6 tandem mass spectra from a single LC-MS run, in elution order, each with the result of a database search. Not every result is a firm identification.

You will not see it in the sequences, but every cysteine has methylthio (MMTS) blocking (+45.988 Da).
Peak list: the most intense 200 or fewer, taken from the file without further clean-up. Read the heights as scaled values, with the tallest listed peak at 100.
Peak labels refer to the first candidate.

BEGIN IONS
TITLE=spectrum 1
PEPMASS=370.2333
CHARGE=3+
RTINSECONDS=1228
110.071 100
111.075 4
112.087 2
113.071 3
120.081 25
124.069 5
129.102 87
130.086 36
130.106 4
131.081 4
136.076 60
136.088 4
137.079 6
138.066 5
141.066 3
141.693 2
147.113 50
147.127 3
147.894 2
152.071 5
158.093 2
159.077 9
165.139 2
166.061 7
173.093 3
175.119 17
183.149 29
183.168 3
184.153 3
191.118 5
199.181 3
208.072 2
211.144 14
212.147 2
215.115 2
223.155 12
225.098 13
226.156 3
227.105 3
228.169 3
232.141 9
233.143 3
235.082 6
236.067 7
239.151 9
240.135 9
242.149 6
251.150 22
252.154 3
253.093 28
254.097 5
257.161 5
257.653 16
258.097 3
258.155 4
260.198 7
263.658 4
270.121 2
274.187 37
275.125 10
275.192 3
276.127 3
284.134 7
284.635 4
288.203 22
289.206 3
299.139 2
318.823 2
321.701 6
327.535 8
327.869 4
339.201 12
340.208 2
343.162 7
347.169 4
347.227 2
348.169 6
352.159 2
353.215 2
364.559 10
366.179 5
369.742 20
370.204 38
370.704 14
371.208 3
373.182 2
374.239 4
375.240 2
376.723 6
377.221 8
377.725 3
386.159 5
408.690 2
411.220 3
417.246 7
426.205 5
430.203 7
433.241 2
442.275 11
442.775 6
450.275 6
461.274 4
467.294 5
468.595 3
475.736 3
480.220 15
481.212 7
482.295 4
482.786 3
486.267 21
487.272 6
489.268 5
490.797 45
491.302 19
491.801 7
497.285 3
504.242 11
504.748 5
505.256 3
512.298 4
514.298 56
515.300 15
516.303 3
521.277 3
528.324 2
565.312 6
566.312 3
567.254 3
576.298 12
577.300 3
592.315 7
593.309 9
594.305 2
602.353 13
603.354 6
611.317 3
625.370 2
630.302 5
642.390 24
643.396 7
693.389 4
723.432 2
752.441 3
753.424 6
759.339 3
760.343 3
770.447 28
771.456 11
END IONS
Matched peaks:
175.119,y1
288.203,y2
417.246,y3
514.298,y4
257.653,y4++
642.390,y5
321.701,y5++
770.447,y6
442.275,y7++
490.797,y8++
327.535,y8+++
226.156,b2
467.294,b4
158.093,y1-NH3
625.370,y5-NH3
752.441,y6-H2O
753.424,y6-NH3
376.723,y6-H2O++
377.221,y6-NH3++
450.275,b4-NH3
364.559,prec-NH3+++
339.201,internal PLQ
693.389,internal PLQKPE
112.087,imm(R-NH3)
258.155,y4++ 13C
289.206,y2 13C
327.869,y8+++ 13C
377.725,y6-NH3++ 13C
442.775,y7++ 13C
491.302,y8++ 13C
491.801,y8++ 13C2
515.300,y4 13C
516.303,y4 13C2
643.396,y5 13C
771.456,y6 13C
Candidates, best first:
  KPLQKPEIR - 0.99
Backbone bonds with an ion: 8 of 8
Precursor neutral mass: 1107.678 Da
Order not fixed by the main ion series: none

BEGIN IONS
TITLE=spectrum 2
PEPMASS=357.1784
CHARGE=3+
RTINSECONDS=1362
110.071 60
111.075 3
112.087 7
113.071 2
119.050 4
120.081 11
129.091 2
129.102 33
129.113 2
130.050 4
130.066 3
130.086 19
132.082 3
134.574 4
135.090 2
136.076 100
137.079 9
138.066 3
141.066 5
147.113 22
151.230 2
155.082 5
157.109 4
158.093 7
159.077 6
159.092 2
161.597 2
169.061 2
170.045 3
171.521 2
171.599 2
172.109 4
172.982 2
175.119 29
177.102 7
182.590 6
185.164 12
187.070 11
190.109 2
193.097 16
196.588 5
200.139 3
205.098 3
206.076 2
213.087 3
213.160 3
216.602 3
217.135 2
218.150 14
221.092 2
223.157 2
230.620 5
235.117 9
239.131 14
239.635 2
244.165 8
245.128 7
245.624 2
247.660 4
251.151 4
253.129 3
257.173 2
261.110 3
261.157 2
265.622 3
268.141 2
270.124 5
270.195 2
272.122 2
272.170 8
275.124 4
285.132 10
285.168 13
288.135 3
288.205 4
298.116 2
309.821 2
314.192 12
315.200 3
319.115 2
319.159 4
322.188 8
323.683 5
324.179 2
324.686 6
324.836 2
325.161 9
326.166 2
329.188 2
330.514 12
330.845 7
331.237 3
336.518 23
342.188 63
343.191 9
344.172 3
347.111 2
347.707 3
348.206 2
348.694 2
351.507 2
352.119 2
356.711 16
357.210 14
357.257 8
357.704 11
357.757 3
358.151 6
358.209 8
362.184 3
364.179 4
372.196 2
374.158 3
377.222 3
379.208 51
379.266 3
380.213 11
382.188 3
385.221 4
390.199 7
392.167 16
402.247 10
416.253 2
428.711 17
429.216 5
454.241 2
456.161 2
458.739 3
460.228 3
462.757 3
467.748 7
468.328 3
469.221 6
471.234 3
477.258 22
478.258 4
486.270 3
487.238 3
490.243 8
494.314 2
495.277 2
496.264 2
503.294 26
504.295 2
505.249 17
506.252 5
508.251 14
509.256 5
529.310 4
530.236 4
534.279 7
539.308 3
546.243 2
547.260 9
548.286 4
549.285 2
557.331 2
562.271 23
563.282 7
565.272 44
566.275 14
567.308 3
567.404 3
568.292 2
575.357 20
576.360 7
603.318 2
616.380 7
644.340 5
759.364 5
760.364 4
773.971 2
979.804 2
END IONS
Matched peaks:
175.119,y1
322.188,y2
161.597,y2++
379.208,y3
190.109,y3++
508.251,y4
565.272,y5
285.168,b2
342.188,b3
171.599,b3++
505.249,b4
253.129,b4++
562.271,b5
157.109,y1-H2O
158.093,y1-NH3
362.184,y3-NH3
490.243,y4-H2O
245.624,y4-H2O++
547.260,y5-H2O
268.141,b2-NH3
134.574,b2-NH3++
324.179,b3-H2O
325.161,b3-NH3
487.238,b4-H2O
129.113,a1
257.173,a2
314.192,a3
477.258,a4
534.279,a5
159.077,internal GE-CO
169.061,internal GE-H2O
177.102,internal GF-CO
187.070,internal GE
193.097,internal GY-CO
205.098,internal GF
221.092,internal GY
112.087,imm(R-NH3)
120.081,imm(F)
136.076,imm(Y)
137.079,imm(Y) 13C
326.166,b3-NH3 13C
343.191,b3 13C
380.213,y3 13C
478.258,a4 13C
506.252,b4 13C
509.256,y4 13C
566.275,y5 13C
Candidates, best first:
  RQGYGEGFR - 0.99
Backbone bonds with an ion: 7 of 8
Precursor neutral mass: 1068.513 Da
Order not fixed by the main ion series: R1-Q2

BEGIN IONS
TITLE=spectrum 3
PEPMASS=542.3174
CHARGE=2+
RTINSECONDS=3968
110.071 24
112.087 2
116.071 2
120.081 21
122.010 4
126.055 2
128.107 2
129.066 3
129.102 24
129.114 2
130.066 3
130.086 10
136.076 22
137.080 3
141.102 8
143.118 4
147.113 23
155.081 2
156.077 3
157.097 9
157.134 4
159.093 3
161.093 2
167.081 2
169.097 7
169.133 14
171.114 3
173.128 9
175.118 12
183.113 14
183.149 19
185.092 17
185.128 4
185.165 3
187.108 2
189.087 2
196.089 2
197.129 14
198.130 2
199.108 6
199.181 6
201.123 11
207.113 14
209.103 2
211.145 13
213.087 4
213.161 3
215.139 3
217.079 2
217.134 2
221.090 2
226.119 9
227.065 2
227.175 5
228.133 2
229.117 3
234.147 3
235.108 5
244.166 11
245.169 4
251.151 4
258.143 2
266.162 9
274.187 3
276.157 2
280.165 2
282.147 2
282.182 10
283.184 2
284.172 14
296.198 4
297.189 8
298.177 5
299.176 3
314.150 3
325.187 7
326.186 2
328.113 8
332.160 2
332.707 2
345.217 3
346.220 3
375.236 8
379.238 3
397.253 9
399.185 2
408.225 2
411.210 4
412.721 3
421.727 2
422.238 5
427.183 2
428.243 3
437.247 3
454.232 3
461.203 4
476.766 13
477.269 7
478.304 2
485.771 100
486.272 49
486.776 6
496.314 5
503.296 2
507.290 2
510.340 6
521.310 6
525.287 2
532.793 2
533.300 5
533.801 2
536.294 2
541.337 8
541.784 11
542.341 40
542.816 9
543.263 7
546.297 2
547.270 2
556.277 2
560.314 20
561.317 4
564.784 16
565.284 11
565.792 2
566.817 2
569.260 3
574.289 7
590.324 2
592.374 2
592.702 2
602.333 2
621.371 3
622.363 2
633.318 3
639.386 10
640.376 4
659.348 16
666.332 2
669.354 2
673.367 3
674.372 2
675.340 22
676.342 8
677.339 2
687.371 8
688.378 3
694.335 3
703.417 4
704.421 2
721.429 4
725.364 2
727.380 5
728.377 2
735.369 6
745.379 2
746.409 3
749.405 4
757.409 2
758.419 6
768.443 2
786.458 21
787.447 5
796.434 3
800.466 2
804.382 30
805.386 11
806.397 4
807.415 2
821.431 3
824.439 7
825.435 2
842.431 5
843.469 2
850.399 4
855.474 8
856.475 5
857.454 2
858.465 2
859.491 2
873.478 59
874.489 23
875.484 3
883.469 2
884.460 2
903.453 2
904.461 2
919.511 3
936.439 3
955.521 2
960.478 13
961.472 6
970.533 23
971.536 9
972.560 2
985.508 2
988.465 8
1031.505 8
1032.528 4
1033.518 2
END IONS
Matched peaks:
147.113,y1
284.172,y2
397.253,y3
510.340,y4
639.386,y5
786.458,y6
873.478,y7
437.247,y7++
970.533,y8
485.771,y8++
211.145,b2
298.177,b3
574.289,b5
687.371,b6
800.466,b7
129.102,y1-H2O
130.086,y1-NH3
266.162,y2-H2O
621.371,y5-H2O
622.363,y5-NH3
768.443,y6-H2O
855.474,y7-H2O
428.243,y7-H2O++
476.766,y8-H2O++
280.165,b3-H2O
556.277,b5-H2O
669.354,b6-H2O
919.511,b8-H2O
183.149,a2
533.300,prec-H2O++
157.097,internal PS-CO
167.081,internal PS-H2O
185.092,internal PS
199.181,internal LL-CO
207.113,internal SF-CO
227.175,internal LL
235.108,internal SF
251.151,internal LH
314.150,internal PSF-H2O
332.160,internal PSF
461.203,internal PSFE
110.071,imm(H)
120.081,imm(F)
477.269,y8-H2O++ 13C
486.272,y8++ 13C
486.776,y8++ 13C2
533.801,prec-H2O++ 13C
688.378,b6 13C
856.475,y7-H2O 13C
874.489,y7 13C
971.536,y8 13C
Candidates, best first:
  LPSFELLHK - 0.99
Backbone bonds with an ion: 8 of 8
Precursor neutral mass: 1082.620 Da
Order not fixed by the main ion series: none
Probable co-eluting peptide: VTVPVPAGVEDGQTVR (3+), giving y1 175.118, b2 201.123, y2 274.187, y3 375.236, b5 496.314, y4 503.296, y5 560.314, y6 675.340, b8 721.429, y7 804.382, y8 903.453, y9 960.478, y10 1031.505

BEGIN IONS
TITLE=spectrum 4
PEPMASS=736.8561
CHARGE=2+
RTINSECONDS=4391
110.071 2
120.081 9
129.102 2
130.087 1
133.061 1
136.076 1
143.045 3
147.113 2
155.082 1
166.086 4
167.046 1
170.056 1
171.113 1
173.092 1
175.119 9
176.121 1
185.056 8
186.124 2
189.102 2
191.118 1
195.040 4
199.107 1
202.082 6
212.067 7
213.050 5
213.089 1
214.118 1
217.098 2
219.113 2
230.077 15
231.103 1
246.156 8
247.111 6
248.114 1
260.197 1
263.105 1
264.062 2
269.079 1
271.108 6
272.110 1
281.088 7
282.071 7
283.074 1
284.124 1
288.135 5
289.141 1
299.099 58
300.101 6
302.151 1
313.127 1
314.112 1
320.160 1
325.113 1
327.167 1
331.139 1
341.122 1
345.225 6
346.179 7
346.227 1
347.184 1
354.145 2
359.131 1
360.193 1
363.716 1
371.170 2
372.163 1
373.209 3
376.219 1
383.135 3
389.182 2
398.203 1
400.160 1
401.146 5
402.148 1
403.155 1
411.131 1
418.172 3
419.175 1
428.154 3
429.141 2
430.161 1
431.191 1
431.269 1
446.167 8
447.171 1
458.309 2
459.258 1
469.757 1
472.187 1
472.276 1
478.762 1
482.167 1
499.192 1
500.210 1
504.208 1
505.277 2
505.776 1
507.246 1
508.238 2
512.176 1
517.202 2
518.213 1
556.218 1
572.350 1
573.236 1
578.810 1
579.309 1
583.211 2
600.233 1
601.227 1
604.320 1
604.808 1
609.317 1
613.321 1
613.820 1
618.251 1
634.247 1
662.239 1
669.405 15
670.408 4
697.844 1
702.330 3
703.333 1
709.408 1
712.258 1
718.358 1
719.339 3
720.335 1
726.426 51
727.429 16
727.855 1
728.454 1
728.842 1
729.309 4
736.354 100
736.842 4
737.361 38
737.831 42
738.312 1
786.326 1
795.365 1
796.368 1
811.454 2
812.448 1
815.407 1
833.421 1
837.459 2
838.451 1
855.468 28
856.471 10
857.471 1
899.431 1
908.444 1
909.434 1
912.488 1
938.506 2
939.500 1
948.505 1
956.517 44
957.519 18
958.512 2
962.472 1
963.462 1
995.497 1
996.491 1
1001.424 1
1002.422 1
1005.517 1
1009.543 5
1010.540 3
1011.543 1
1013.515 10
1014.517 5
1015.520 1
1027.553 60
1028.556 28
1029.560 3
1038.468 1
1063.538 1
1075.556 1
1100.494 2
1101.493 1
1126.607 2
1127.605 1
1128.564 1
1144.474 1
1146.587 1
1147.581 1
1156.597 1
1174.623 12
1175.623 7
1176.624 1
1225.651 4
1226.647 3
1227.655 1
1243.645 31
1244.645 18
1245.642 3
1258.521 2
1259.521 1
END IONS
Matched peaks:
147.113,y1
373.209,y3
472.276,y4
811.454,y7
948.505,y8
1063.538,y9
662.239,b5
1001.424,b8
1100.494,b9
129.102,y1-H2O
130.087,y1-NH3
269.079,a2
634.247,a5
727.855,prec-H2O++
110.071,imm(H)
120.081,imm(F)
1002.422,b8 13C
1101.493,b9 13C
Candidates, best first:
  FCLDHPLEVPEK - 0.70
Precursor neutral mass: 1471.698 Da

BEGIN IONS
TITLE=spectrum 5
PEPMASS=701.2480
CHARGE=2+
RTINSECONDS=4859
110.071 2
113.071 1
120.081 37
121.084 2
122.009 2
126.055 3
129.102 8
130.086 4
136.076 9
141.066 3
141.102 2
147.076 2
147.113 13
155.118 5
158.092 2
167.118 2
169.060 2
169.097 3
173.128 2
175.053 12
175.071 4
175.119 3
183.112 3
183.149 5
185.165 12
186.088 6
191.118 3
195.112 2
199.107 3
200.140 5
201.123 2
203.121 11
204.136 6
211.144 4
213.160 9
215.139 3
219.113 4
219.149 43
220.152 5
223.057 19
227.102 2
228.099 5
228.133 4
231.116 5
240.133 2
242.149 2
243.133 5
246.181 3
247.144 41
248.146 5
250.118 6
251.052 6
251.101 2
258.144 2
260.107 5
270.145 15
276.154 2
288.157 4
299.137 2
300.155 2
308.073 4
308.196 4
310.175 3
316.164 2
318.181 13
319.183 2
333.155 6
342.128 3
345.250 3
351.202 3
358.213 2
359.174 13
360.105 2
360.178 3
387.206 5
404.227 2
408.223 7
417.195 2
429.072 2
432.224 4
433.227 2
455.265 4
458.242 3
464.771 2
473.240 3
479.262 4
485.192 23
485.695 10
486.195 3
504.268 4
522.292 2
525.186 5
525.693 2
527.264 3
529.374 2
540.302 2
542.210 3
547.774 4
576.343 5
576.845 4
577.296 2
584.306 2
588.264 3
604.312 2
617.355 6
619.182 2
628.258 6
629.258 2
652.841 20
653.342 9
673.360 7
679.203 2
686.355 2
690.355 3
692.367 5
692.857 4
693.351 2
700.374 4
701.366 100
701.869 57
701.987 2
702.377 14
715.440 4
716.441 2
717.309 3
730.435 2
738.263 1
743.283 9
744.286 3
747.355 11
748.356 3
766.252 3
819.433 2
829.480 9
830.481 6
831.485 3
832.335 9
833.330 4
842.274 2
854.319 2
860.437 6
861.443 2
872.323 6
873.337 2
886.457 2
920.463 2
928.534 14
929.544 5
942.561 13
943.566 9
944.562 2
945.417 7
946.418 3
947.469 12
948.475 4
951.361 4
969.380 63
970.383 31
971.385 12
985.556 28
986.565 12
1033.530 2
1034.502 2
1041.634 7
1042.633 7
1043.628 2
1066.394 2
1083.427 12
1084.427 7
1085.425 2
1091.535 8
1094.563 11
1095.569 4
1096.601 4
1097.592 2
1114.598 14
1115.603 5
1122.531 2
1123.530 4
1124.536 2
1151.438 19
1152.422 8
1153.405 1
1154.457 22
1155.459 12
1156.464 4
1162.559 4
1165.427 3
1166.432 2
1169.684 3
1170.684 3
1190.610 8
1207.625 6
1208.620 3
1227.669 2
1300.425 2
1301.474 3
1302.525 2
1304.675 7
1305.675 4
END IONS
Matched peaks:
147.113,y1
310.175,y2
473.240,y3
588.264,y4
717.309,y5
832.335,y6
945.417,y7
1151.438,y9
1300.425,y10
251.052,b2
308.073,b3
129.102,y1-H2O
130.086,y1-NH3
223.057,a2
136.076,imm(Y)
946.418,y7 13C
Candidates, best first:
  TCGCLDEDYYK - 0.90
Backbone bonds with an ion: 10 of 10
Precursor neutral mass: 1400.481 Da
Order not fixed by the main ion series: none
Probable co-eluting peptide: VFANPEDCAGFGK (2+), giving y2 204.136, b2 247.144, b3 318.181, y3 351.202, y4 408.223, b4 432.224, y5 479.262, y6 628.258, y7 743.283, y8 872.323, y9 969.380, y10 1083.427, y11 1154.457

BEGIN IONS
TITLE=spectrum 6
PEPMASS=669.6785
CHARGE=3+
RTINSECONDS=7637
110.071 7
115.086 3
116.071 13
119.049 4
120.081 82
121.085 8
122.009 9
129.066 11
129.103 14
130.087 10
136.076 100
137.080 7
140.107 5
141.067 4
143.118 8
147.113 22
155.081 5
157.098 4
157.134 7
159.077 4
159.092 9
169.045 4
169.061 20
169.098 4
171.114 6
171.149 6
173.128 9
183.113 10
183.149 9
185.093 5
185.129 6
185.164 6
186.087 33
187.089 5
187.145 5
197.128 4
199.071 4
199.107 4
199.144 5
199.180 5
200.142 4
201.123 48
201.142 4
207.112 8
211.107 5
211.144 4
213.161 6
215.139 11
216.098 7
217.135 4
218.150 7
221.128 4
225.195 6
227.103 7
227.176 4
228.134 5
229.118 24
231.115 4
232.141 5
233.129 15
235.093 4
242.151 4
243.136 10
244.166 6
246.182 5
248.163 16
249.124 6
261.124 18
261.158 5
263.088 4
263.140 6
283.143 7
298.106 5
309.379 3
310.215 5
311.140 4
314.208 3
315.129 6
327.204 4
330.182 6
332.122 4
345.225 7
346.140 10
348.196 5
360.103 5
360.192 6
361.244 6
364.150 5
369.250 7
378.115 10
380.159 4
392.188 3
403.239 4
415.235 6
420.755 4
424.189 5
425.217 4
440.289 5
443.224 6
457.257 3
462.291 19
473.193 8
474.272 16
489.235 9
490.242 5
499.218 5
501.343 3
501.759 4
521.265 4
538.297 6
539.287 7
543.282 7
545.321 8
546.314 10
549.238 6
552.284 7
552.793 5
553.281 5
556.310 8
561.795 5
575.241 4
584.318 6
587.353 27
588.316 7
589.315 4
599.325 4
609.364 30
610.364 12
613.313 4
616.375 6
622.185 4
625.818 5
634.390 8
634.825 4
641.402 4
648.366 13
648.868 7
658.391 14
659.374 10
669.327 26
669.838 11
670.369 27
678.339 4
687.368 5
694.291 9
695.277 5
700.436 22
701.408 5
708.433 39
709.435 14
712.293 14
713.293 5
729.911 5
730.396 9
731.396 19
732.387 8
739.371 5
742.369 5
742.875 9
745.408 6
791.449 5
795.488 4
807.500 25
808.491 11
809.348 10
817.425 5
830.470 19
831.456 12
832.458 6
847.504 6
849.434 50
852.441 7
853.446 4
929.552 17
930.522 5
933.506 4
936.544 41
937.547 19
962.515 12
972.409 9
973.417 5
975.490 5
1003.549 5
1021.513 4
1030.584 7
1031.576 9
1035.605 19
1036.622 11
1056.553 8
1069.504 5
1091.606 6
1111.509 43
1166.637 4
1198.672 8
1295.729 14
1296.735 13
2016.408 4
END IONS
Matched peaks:
147.113,y1
248.163,y2
361.244,y3
462.291,y4
609.364,y5
708.433,y6
807.500,y7
936.544,y8
1035.605,y9
1198.672,y10
1295.729,y11
648.366,y11++
729.911,y12++
975.490,y16++
186.087,b2
315.129,b3
549.238,b5
712.293,b6
809.348,b7
972.409,b8
129.103,y1-H2O
130.087,y1-NH3
116.071,y2-NH3++
169.061,b2-NH3
298.106,b3-NH3
694.291,b6-H2O
695.277,b6-NH3
171.149,internal VV-CO
187.145,internal TI-CO
197.128,internal TI-H2O
199.144,internal VV
215.139,internal TI
221.128,internal FT-CO
233.129,internal YP-CO
249.124,internal FT
261.124,internal YP
263.140,internal YV
283.143,internal FY-CO
311.140,internal FY
346.140,internal ESF-H2O
360.192,internal PYV
364.150,internal ESF
424.189,internal YPY
489.235,internal PYVE
687.368,internal PYVEVV
120.081,imm(F)
136.076,imm(Y)
121.085,imm(F) 13C
137.080,imm(Y) 13C
187.089,b2 13C
490.242,internal PYVE 13C
610.364,y5 13C
648.868,y11++ 13C
709.435,y6 13C
713.293,b6 13C
937.547,y8 13C
973.417,b8 13C
1296.735,y11 13C
Candidates, best first:
  GQESFYPYVEVVFTITK - 0.99
Backbone bonds with an ion: 15 of 16
Precursor neutral mass: 2006.014 Da
Order not fixed by the main ion series: S4-F5
Probable co-eluting peptide: EVCLCLLELGR (2+), giving b2 229.118, y2 232.141, y3 345.225, b3 378.115, y5 587.353, y6 700.436, y7 849.434, y8 962.515, y9 1111.509

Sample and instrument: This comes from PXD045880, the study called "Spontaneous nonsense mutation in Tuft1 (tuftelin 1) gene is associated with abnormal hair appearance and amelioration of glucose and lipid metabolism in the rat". Organism of origin: Rattus norvegicus. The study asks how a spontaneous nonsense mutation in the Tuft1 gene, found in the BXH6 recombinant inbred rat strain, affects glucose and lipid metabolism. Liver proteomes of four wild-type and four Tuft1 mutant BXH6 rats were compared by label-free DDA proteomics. Experimental condition: strain: BXH6 recombinant inbred; material: liver; genotype: wild type. Protease for the digest: trypsin. Acquisition: HCD on Orbitrap Exploris 480.